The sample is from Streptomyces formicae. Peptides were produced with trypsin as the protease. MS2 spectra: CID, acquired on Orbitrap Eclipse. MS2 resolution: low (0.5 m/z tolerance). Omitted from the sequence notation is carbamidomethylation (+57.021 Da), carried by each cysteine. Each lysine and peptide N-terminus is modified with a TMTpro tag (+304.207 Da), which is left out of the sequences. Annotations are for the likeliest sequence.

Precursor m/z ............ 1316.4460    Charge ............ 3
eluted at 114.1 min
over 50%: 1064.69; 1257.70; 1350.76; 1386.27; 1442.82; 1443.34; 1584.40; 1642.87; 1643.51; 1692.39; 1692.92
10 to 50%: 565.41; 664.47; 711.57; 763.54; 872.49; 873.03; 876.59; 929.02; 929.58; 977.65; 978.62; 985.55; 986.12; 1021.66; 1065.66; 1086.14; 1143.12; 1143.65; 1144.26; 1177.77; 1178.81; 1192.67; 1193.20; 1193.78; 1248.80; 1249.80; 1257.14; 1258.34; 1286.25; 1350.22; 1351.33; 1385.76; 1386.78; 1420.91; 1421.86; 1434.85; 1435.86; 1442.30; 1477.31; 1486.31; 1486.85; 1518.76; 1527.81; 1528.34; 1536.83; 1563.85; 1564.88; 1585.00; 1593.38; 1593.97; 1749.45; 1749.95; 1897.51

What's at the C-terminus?
Lysine, i.e. K.

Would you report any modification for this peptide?
No modifications to list.

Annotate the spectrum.
1442.82 b22++
1642.87 b26++
1386.27 b21++
1257.70 b18++
1064.69 y7
1692.39 b27++
1350.76 b20++
664.47 y3
1193.20 b17++
1434.85 y11
1248.80 y9
763.54 y4
986.12 b13++
1065.66 y7 iso1
565.41 y2
1177.77 y8
1593.38 b25++
929.58 b12++
977.65 y6
1420.91 b8
1486.31 b23++
1435.86 y11 iso1
1143.12 b16++
1178.81 y8 iso1
873.03 b11++
876.59 y5
1421.86 b8 iso1
1249.80 y9 iso1
1563.85 y12
1749.45 b28++
1286.25 b19++
1564.88 y12 iso1
1477.31 b23-NH3++ or b23-H2O++
1086.14 b15++
1536.83 b24++
978.62 y6 iso1

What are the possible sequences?
- VIQANASKPLLIIAEDVEGEALSTLVVNK (0.99)